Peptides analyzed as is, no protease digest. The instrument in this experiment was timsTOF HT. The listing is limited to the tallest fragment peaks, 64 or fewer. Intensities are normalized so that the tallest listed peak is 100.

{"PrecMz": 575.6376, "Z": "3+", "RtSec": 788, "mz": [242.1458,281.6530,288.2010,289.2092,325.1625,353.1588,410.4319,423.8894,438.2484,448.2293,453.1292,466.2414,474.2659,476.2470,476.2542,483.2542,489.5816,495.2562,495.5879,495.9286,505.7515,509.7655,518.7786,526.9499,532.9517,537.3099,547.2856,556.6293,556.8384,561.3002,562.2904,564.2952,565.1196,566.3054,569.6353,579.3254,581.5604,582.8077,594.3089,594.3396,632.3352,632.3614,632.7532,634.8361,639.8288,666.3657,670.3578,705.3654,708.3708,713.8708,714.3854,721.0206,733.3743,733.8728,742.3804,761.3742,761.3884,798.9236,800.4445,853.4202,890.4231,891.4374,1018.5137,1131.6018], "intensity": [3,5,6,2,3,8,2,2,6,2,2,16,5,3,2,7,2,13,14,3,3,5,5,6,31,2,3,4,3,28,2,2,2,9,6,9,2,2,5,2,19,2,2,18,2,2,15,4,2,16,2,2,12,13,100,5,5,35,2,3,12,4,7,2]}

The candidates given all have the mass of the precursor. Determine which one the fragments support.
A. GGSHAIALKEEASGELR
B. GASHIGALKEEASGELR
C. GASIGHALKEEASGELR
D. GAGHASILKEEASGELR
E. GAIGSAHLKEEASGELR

Option E. Totals of matched b and y ions: 13 for A, 16 for B, 15 for C, 15 for D and 19 for E.

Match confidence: 0.99
Fragment annotation: y14^2 (742.3804), y15^2 (798.9236), y15^3 (532.9517), y5 (561.3002), y6 (632.3352), y11^2 (634.8361), y13^2 (713.8708), y12^2 (670.3578), y14^3 iso1 (495.5879), y14^3 (495.2562), y14-NH3^2 (733.8728), y8 (890.4231), y14-H2O^2 (733.3743), y10^2 (566.3054), GSAH internal (353.1588), y9 (1018.5137), y2 (288.2010), parent-H2O^3 (569.6353), y9^2 (509.7655), y4 (474.2659), y7 (761.3742), b7 (594.3089), y16^3 (556.6293), y13-NH3^2 (705.3654), b3 (242.1458), b11^2 (547.2856), y10 (1131.6018), b12^2 (582.8077)